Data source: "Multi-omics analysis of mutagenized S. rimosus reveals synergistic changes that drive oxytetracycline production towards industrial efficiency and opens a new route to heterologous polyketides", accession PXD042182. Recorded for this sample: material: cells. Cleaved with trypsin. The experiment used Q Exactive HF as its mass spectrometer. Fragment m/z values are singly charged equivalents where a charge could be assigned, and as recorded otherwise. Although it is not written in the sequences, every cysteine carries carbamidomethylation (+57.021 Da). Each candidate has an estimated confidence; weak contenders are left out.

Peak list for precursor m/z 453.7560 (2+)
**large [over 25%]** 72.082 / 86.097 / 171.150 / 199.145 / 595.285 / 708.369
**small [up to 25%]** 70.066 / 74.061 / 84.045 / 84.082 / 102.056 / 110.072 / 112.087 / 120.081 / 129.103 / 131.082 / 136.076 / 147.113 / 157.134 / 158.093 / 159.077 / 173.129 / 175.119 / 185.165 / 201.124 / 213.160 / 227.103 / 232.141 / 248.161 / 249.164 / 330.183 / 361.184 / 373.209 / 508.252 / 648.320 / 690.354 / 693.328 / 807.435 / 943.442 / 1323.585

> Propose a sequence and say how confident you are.
VVLSFEGR (firm)

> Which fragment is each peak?
V immonium (72.082), E-H2O immonium (84.045), L/I immonium (86.097), E immonium (102.056), R-NH3 immonium (112.087), F immonium (120.081), y1-NH3 (158.093), a2 (171.150), LS-CO internal (173.129), y1 (175.119), VL-CO internal (185.165), b2 (199.145), LS internal (201.124), VL internal (213.160), y2 (232.141), y3 (361.184), y4 (508.252), y5 (595.285), y6-H2O (690.354), y6 (708.369), y7 (807.435)

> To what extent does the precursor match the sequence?
Error +0.4 ppm vs. calculated m/z 453.7558.

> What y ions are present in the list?
y1, y2, y3, y4, y5, y6 and y7.

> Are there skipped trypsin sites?
No missed cleavages.

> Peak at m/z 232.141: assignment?
Ion y2 is the peak at m/z 232.141: the last 2 residues (GR), charge 1+.